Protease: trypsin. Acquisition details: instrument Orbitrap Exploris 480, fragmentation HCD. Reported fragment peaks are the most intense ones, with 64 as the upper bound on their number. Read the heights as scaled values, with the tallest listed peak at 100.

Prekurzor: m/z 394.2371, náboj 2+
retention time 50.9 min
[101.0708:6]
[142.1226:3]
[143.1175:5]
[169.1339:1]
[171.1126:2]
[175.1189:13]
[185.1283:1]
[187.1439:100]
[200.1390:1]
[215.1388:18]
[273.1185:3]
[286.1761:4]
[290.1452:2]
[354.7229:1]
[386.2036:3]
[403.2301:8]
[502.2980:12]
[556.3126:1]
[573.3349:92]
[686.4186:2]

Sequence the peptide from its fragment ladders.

With m/z 394.2371 and charge 2+, the precursor has a neutral mass of 786.460 Da.

Reading from the C-terminal end, the y series starts at water plus a proton (19.018):
y1 175.1189: +156.1011 = R
y2 290.1452: +115.0263 = D
y3 403.2301: +113.0849 = L/I
y4 502.2980: +99.0679 = V
y5 573.3349: +71.0369 = A
y6 686.4186: +113.0837 = L/I
Difference between MH+ and the last y ion: 101.05 = T

b fragments, read from the N-terminus, starting with one proton (1.007):
b2 215.1388: +214.1315 = a gap that fits L/I + T (order open)
b3 286.1761: +71.0373 = A

With a calculated mass of 786.460 Da, TIAVLDR is the matched peptide. The ladders do not distinguish L from I.

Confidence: firm, 99%
Peak assignments:
* 143.1175 = int. AV-CO
* 171.1126 = int. AV
* 175.1189 = y_1
* 185.1283 = int. IA
* 187.1439 = a_2
* 215.1388 = b_2
* 273.1185 = y_2-NH3
* 286.1761 = b_3
* 290.1452 = y_2
* 386.2036 = y_3-NH3
* 403.2301 = y_3
* 502.2980 = y_4
* 556.3126 = y_5-NH3
* 573.3349 = y_5
* 686.4186 = y_6